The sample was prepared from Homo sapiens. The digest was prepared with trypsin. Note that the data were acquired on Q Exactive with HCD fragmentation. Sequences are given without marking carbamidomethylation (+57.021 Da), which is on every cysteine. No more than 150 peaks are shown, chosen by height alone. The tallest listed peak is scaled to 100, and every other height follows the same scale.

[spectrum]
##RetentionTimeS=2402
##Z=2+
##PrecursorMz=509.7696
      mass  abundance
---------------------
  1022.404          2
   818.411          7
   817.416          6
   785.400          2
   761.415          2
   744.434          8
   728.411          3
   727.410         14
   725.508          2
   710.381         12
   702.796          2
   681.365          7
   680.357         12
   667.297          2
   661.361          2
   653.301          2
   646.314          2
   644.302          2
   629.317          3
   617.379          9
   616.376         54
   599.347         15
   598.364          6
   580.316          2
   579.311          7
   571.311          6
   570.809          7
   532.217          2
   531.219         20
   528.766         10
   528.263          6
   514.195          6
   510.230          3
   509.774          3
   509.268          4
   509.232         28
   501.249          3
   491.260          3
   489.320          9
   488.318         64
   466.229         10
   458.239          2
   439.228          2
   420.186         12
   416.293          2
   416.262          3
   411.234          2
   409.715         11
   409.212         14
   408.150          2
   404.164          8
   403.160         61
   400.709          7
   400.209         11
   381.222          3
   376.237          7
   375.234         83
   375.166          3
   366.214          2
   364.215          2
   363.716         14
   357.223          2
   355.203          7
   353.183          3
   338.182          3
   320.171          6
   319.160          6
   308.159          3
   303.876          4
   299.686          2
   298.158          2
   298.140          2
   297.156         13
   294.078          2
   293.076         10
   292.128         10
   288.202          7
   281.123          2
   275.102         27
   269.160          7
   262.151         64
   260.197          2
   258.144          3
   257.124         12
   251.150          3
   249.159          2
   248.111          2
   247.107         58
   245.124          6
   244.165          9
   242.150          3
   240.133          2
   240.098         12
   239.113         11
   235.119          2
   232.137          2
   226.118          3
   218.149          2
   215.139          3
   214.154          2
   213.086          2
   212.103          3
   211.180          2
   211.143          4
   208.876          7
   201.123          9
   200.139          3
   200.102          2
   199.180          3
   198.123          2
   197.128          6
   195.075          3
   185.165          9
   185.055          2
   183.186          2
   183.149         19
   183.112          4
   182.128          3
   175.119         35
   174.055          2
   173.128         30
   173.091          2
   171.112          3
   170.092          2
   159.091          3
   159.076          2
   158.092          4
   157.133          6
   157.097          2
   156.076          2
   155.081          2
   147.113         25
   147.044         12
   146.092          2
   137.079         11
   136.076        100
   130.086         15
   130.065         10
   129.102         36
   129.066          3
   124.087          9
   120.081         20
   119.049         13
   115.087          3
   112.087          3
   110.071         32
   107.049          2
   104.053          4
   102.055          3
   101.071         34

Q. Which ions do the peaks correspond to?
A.
175.119  y(1)
262.151  y(2)
375.234  y(3)
488.318  y(4)
616.376  y(5)
744.434  y(6)
275.102  b(2)
403.160  b(3)
531.219  b(4)
644.302  b(5)
158.092  y(1)-NH3
245.124  y(2)-NH3
357.223  y(3)-H2O
598.364  y(5)-H2O
599.347  y(5)-NH3
299.686  y(5)-H2O++
727.410  y(6)-NH3
363.716  y(6)-H2O++
514.195  b(4)-NH3
247.107  a(2)
375.166  a(3)
173.128  int IS-CO
183.112  int IS-H2O
201.123  int IS
214.154  int QI-CO
242.150  int QI
257.124  int QQ
292.128  int YQ
420.186  int YQQ
101.071  imm. Q
112.087  imm. R-NH3
136.076  imm. Y
137.079  imm. Y M+1
248.111  a(2) M+1
364.215  y(6)-H2O++ M+1
376.237  y(3) M+1
404.164  b(3) M+1
489.320  y(4) M+1
617.379  y(5) M+1
728.411  y(6)-NH3 M+1

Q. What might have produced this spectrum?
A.
1) [-17.0265]-QYQQIISR: 0.99

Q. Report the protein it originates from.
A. RelA-associated inhibitor (PPP1R13L, Q8WUF5), residues 542 to 549.

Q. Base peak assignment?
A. You are looking at imm. Y at m/z 136.076, which corresponds to the immonium ion of tyrosine.

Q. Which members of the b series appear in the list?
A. b2, b3, b4 and b5.